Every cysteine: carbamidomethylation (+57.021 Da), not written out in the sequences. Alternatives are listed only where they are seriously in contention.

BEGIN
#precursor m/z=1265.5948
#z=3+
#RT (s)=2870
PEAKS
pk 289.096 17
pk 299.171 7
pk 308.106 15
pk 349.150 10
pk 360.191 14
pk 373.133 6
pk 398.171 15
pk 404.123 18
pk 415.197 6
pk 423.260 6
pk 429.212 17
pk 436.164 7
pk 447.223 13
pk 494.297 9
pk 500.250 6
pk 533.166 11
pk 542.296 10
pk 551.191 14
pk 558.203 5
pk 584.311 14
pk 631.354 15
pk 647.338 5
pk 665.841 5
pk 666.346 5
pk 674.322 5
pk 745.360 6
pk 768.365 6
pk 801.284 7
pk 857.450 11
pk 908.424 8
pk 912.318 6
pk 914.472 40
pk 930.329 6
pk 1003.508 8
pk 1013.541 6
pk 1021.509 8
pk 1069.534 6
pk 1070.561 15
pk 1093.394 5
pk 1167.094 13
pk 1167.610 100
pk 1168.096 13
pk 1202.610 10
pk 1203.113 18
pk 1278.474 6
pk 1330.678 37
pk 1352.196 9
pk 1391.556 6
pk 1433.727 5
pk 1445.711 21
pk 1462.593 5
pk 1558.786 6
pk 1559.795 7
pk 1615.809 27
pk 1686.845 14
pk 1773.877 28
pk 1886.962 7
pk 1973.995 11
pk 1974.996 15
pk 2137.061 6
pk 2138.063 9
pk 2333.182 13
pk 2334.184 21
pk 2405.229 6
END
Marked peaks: 1167.610 [y11], 914.472 [y8], 1330.678 [y12], 1773.877 [y17], 1615.809 [y15], 2334.184 [y22 isotope], 1445.711 [y13], 404.123 [int CQD], 1203.113 [y23++ isotope], 289.096 [int CQ], 1974.996 [y19 isotope], 631.354 [y5], 308.106 [int FC], 398.171 [b3], 1070.561 [y10], 360.191 [int PVY], 1686.845 [y16], 584.311 [y11++], 551.191 [int FCQD], 447.223 [int PVYS], 2333.182 [y22], 1167.094 [y22++], 1973.995 [y19], 533.166 [int CQDE], 857.450 [y7], 1202.610 [y23++], 349.150 [int YGQ], 494.297 [y4], 2138.063 [y20 isotope], 436.164 [int FCQ], 299.171 [int GQI], 1559.795 [y14 isotope], 801.284 [b6], 1886.962 [y18], 423.260 [y3], 2137.061 [y20], 1558.786 [y14], 912.318 [b7-H2O], 930.329 [b7], 1278.474 [b10], 1391.556 [b11], 373.133 [int QDE], 1013.541 [y9], 1462.593 [b12], 1093.394 [b8], 647.338 [int PVYSIS], 666.346 [y12++ isotope], 558.203 [b4], 665.841 [y12++]
Likeliest peptide: SYFCQDEYGQIAPVYSISAGLDYPGVGPEHAYLK - very strong
Elemental formula: C174H248N40O54S
Mass error: +0.4 ppm
Bonds covered: 25 of 33
Source protein: Tryptophan synthase beta chain (trpB, A3DFB4)
Position in protein: 282-315
Organism: Acetivibrio thermocellus
Residues the ladder does not order: S1-F3, Q5-D6, G9-Q10, P13-V14, P28-E29, Y32-K34

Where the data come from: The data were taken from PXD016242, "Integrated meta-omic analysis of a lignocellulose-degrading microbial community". Experimental condition: organism: SEM1b microbial consortium (Ruminiclostridium thermocellum, Coprothermobacter proteolyticus, Methanothermobacter thermautotrophicus and others); material: cells from culture; medium: spruce cellulose medium; time: 13 h. Cleavage enzyme: trypsin. Instrument: Q Exactive (fragmentation by HCD).